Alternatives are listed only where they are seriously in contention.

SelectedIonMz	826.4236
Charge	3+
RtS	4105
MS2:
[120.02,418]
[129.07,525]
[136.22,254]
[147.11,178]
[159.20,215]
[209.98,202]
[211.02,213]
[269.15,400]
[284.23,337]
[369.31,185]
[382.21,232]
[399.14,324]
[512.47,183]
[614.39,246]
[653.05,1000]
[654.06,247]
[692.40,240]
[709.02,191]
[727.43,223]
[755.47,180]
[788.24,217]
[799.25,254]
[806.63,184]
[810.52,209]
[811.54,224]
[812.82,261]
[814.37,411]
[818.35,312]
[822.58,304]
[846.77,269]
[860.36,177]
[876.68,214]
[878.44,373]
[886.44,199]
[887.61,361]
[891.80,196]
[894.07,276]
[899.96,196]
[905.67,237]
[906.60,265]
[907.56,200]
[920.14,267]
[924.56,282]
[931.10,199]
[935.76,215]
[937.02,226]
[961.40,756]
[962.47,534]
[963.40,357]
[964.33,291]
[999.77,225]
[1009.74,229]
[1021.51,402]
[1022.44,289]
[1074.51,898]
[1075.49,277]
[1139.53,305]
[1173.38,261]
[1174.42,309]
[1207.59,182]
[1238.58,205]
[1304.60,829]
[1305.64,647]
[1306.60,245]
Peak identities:
ion	m/z
imm F	120.02
y1-H2O	129.07
y1	147.11
imm W	159.20
b2	269.15
b3	382.21
y11^2	653.05
y6	692.40
b7	814.37
y8	906.60
b16^2	937.02
b8	961.40
b8 13C	962.47
y9	1021.51
y9 13C	1022.44
b9	1074.51
b9 13C	1075.49
y10	1207.59
y11	1304.60
y11 13C	1305.64
Putative peptide: MHITLCDFIVPWDTLSTTQKK
Match confidence: 99%
Mods: none; Chemical formula: C112H177N27O32S2; Calculated mass: 2476.2494 Da; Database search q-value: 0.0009; Protein match: Metalloproteinase inhibitor 2 (TIMP2, P16035); Location: 122-142; Species: Homo sapiens

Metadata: Taxon: Homo sapiens. Sample details: material: cerebrospinal fluid. The protein sample was treated with trypsin for digestion. Fragmentation was carried out by HCD, with Orbitrap Fusion Lumos as the instrument. Fragment m/z values are accurate only to about 0.5.